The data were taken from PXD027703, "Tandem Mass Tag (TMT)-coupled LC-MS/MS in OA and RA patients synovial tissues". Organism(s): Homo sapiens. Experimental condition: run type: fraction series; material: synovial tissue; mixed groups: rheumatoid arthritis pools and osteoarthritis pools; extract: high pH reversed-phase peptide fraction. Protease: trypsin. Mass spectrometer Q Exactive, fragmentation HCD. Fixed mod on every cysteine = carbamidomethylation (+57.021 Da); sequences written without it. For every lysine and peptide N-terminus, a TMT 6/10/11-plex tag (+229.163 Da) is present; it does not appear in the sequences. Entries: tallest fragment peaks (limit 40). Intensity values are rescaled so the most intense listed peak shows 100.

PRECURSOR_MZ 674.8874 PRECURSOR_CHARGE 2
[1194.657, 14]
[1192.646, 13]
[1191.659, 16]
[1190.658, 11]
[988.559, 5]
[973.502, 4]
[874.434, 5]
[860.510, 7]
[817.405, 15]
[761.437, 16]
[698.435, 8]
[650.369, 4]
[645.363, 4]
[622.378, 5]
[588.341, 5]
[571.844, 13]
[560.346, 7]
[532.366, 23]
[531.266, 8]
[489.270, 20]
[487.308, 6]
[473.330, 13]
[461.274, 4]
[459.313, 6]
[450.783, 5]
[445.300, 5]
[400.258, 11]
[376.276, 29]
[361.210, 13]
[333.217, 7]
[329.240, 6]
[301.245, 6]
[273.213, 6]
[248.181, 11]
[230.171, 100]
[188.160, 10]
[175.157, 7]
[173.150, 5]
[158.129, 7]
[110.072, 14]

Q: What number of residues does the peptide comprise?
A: Peptide length = 9 residues.

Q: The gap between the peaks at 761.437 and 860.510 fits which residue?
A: The two peaks differ by 99.073; this matches valine (V), residue mass 99.068.

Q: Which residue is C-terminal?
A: Lysine (K)

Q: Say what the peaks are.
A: 230.171 [intact tag], 333.217 [a1], 361.210 [b1], 376.276 [y1], 461.274 [a2], 489.270 [b2], 532.366 [y3], 560.346 [a3], 588.341 [b3], 645.363 [b4], 761.437 [y6], 817.405 [b6], 860.510 [y7], 874.434 [b7], 973.502 [b8], 988.559 [y8]

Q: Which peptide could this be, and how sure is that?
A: MQVGGDGVK (99%)

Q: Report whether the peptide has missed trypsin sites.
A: Zero missed sites.

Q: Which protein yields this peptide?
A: Neuroblast differentiation-associated protein AHNAK (AHNAK, Q09666), residues 5338 to 5346.

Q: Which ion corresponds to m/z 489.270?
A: It is b2 at m/z 489.270: the first 2 residues (MQ), charge 1+.

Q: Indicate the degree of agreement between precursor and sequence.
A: With a calculated m/z of 674.8866, the error comes to +1.2 ppm.